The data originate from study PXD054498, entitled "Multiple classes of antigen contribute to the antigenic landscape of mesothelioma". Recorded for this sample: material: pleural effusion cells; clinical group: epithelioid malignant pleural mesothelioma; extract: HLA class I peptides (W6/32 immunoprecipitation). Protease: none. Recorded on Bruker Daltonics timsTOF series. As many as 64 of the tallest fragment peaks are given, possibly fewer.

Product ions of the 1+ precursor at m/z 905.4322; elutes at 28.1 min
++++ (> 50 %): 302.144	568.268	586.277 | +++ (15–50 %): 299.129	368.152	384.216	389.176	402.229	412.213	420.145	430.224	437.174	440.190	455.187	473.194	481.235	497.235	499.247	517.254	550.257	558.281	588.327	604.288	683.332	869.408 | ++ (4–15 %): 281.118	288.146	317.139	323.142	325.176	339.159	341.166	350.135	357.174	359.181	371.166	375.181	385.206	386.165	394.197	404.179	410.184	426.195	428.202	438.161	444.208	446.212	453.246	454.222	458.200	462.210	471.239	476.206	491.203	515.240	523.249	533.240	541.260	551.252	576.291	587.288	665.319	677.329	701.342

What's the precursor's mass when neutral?
In daltons, 904.425, from (m/z − 1.00728) × 1.

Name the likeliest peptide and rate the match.
AASSISSPW, 99%

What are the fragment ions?
y2 = 302.144, b7-18 = 586.277, b7 = 604.288, b5-18 = 412.213, b6-18 = 499.247, y3 = 389.176, b4-18 = 299.129, b6 = 517.254, b5 = 430.224, a5 = 402.229, b8-18 = 683.332, a7 = 576.291, b8 = 701.342, int(ASSI) = 359.181, y4 = 476.206, y4-18 = 458.200, b4 = 317.139, b7-18 13C = 587.288, int(SSIS) = 375.181, int(SSI) = 288.146, int(ISSP) = 385.206, y3-18 = 371.166

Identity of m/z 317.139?
m/z: 317.139 | Ion: b4 | Description: the first 4 residues (AASS), charge 1+

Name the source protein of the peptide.
Voltage-gated monoatomic cation channel TMEM109 (TMEM109, Q9BVC6), residues 2 to 10.

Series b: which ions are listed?
b4, b5, b6, b7 and b8.